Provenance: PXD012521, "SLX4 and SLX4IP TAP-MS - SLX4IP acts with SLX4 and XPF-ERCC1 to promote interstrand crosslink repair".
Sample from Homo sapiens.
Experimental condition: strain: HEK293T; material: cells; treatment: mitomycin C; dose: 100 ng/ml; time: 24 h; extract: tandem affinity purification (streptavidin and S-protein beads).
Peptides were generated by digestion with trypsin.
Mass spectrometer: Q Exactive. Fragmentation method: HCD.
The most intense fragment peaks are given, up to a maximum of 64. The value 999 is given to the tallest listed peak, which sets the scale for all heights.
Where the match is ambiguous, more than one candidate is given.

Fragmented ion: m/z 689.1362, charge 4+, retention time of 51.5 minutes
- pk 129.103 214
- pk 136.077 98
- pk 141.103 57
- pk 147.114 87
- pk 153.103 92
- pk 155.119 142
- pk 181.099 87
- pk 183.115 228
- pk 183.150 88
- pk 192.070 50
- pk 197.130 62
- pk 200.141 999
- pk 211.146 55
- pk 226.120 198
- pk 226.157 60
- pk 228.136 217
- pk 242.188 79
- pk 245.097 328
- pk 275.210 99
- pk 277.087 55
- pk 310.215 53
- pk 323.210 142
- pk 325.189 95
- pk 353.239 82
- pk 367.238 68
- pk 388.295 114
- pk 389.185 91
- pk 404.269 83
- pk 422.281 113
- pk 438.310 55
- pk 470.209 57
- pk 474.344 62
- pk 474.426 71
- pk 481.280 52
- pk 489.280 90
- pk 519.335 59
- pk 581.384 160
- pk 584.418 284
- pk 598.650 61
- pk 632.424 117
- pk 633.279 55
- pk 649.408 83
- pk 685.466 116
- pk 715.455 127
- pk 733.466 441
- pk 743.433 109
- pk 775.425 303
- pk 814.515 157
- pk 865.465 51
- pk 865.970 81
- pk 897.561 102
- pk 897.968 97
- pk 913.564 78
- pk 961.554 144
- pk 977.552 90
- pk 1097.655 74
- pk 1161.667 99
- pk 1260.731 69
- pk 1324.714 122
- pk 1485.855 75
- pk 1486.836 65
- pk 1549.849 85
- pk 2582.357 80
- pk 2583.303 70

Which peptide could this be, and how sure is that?
- NLPPKVPITPM[+15.9949]PQYSIM[+15.9949]ETPVLKK - 99%

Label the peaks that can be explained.
200.14	a2
245.10	internal PM[+15.9949]
775.43	y13(2+)
584.42	y5
228.14	b2
129.10	y1-H2O
226.12	internal PQ
814.52	y7
961.55	y8
323.21	internal PPK
685.47	y6
388.30	y3
422.28	internal PPKV
275.21	y2
1161.67	y10
136.08	immonium Y
325.19	b3
389.19	internal PQY
183.15	internal LP-CO
147.11	y1
1549.85	y13
649.41	b6
242.19	internal LK
1260.73	y11-CH4SO
197.13	internal VP
598.65	y15(3+)
226.16	internal PK
519.34	internal PPKVP
470.21	internal PM[+15.9949]PQ
211.15	internal LP
438.31	internal KVPI
633.28	internal PM[+15.9949]PQY
277.09	internal M[+15.9949]E
310.22	internal VPI
481.28	y8(2+)

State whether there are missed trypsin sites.
2 altogether: after K5 and K23.